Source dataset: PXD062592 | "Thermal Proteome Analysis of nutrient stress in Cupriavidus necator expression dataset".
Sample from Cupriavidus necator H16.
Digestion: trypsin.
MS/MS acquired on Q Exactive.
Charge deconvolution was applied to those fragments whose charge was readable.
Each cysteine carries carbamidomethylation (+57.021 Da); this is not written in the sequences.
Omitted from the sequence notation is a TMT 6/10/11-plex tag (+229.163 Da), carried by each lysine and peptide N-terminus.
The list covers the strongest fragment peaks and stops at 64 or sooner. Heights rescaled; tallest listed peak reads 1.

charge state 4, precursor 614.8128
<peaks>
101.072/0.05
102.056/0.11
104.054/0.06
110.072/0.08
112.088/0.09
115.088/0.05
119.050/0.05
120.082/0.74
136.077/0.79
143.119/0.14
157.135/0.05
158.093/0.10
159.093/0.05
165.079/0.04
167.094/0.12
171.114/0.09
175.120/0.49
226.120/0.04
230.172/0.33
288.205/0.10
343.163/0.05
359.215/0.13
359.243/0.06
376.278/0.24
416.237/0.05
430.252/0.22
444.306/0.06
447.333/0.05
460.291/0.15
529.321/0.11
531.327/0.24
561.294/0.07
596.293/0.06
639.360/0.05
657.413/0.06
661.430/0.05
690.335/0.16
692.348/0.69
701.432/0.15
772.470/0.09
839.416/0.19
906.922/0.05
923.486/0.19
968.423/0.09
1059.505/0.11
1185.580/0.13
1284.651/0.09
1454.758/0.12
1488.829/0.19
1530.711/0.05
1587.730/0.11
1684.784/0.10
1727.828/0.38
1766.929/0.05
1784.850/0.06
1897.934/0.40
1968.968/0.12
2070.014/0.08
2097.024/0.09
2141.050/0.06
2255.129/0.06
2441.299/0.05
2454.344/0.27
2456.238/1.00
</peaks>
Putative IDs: unidentified